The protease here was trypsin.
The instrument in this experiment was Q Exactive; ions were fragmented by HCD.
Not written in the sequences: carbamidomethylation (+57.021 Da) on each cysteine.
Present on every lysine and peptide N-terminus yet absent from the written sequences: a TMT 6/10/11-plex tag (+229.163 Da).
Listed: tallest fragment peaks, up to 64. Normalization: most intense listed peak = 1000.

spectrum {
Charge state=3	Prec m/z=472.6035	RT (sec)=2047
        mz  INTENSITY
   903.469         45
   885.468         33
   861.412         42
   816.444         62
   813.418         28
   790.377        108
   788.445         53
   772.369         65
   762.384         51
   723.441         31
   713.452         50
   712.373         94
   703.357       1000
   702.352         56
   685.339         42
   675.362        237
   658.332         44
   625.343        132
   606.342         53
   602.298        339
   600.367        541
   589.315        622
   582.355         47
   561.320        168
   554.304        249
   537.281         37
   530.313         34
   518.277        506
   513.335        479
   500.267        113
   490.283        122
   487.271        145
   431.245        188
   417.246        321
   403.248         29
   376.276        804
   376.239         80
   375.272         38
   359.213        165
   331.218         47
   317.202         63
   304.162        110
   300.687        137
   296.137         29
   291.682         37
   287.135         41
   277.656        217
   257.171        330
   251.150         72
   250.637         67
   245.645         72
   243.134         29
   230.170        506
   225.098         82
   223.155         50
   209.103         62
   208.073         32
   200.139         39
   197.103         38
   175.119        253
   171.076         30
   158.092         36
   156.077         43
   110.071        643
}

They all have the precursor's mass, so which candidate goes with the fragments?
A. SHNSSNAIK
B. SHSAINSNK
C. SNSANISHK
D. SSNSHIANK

It is C, SNSANISHK.

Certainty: 99%
Ion assignments: 110.071 -> H immonium; 197.103 -> internal SH-28; 225.098 -> internal SH; 230.170 -> whole tag; 257.171 -> y2^2+; 291.682 -> y3-18^2+; 300.687 -> y3^2+; 317.202 -> b1; 376.276 -> y1; 403.248 -> a2; 431.245 -> b2; 490.283 -> a3; 500.267 -> b3-18; 513.335 -> y2; 518.277 -> b3; 561.320 -> a4; 582.355 -> y3-18; 589.315 -> b4; 600.367 -> y3; 675.362 -> a5; 703.357 -> b5; 713.452 -> y4; 788.445 -> a6; 816.444 -> b6; 885.468 -> b7-18; 903.469 -> b7
Probably mixed in: EQDTSAHLER, 3+, precursor 472.24. Ions: 175.119 -> y1; 304.162 -> y2; 417.246 -> y3; 487.271 -> b2; 554.304 -> y4; 602.298 -> b3; 625.343 -> y5; 712.373 -> y6; 790.377 -> b5; 813.418 -> y7; 861.412 -> b6